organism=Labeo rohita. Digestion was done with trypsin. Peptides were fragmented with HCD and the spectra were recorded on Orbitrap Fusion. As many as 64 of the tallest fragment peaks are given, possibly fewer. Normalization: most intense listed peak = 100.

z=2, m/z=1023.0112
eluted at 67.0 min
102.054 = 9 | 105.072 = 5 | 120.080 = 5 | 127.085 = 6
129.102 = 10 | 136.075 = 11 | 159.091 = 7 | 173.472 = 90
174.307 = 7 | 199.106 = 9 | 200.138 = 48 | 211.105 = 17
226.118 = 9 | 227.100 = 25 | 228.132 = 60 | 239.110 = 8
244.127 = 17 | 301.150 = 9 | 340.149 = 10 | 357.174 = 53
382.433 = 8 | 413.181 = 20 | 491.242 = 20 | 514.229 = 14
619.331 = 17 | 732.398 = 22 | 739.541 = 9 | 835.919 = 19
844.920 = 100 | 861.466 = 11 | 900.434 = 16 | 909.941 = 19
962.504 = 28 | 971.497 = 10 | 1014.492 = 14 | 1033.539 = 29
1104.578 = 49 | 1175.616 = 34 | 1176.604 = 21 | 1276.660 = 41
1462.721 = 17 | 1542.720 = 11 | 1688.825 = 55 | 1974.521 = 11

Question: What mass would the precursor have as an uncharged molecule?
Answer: 2044.008 Da, found by subtracting 1.00728 from the m/z and multiplying the difference by 2.

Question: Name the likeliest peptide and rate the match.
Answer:
  NLEPEWTAAATEIKDQTK	0.99

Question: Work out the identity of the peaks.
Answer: 102.054 (Imm-E), 129.102 (y1-H2O), 159.091 (Imm-W), 199.106 (internal-EP-CO), 200.138 (a2), 211.105 (b2-NH3), 227.100 (internal-EP), 228.132 (b2), 244.127 (internal-KD), 340.149 (b3-NH3), 357.174 (b3), 413.181 (internal-PEW), 491.242 (y4), 619.331 (y5), 835.919 (y15-H2O^2+), 844.920 (y15^2+), 861.466 (y7), 900.434 (y16-H2O^2+), 962.504 (y8), 1014.492 (precursor-NH3^2+), 1033.539 (y9), 1104.578 (y10), 1175.616 (y11), 1276.660 (y12), 1462.721 (y13), 1688.825 (y15)

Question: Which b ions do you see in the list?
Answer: b2 and b3.

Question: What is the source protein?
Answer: Protein disulfide-isomerase A6 (H4Q32_014868, A0ABQ8LN01), residues 195 to 212 (not unique: other genes encoding it, 1).

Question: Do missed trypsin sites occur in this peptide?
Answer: missed=1; after K14.